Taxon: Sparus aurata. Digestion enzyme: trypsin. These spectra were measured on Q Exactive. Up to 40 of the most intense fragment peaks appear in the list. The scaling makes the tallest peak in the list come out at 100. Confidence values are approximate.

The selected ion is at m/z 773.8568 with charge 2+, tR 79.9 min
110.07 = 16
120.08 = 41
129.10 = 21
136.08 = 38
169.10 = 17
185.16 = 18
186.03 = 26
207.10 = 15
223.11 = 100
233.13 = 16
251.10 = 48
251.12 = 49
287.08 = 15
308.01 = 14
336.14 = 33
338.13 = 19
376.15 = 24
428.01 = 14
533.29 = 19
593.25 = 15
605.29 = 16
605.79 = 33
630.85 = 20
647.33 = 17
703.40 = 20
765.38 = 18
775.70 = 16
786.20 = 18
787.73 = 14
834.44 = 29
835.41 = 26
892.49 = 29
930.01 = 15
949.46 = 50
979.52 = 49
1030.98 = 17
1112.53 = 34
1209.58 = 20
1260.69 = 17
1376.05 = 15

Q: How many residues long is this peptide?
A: Peptide length = 13 residues.

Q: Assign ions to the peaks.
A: y6 (703.40), y7 (834.44), y8 (949.46), y9 (1112.53), y10 (1209.58), y10(2+) (605.29), b2 (251.10), b3 (338.13), y1-H2O (129.10), a2 (223.11), int(PYD) (376.15), imm. Y (136.08)

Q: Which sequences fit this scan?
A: SYSPYDMQESIVK [almost certain, 99%]

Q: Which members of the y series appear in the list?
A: y6, y7, y8, y9 and y10.

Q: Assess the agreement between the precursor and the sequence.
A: A theoretical m/z of 773.8583 puts the error at -2.0 ppm.